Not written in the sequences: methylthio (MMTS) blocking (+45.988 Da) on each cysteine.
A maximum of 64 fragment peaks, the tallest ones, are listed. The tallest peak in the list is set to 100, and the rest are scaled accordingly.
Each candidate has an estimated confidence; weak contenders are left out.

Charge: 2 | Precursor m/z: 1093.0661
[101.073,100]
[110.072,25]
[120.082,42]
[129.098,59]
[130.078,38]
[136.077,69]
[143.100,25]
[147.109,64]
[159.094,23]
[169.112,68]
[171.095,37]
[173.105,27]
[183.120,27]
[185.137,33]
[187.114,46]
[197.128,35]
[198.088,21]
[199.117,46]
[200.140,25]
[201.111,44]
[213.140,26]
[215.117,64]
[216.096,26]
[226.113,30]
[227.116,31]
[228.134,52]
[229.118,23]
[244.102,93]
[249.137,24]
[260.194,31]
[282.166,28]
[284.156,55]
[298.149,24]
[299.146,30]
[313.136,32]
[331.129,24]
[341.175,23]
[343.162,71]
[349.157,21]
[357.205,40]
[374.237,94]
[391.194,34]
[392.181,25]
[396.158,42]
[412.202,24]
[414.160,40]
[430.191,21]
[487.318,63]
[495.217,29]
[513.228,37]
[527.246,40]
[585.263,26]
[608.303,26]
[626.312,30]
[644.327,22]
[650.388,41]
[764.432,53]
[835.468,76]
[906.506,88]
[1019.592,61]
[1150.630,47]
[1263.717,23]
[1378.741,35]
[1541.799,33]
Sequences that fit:
1. VDQSTLYDLMLAANYLNIK (0.99)
Mods: none | Theoretical neutral mass: 2184.1137 Da | Mass error: +1.8 ppm | Explained intensity: 39% | Backbone bonds with an ion: 14 of 18 | Order not fixed by the main ion series: V1-Q3, T5-L6, I18-K19
Marked peaks:
imm. Q: 101.073
imm. Y: 136.077
y2+: 260.194
b3+: 343.162
y3+: 374.237
int LYD: 392.181
b4+: 430.191
y4+: 487.318
b5-H2O+: 513.228
b6-H2O+: 626.312
b6+: 644.327
y5+: 650.388
y6+: 764.432
y7+: 835.468
y8+: 906.506
y9+: 1019.592
y10+: 1150.630
y11+: 1263.717
y12+: 1378.741
y13+: 1541.799

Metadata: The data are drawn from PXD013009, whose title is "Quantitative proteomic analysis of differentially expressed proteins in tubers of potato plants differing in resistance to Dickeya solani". Organism: Solanum tuberosum. Conditions of this sample: material: tuber tissue. The peptides result from digestion with trypsin. The data come from Q Exactive.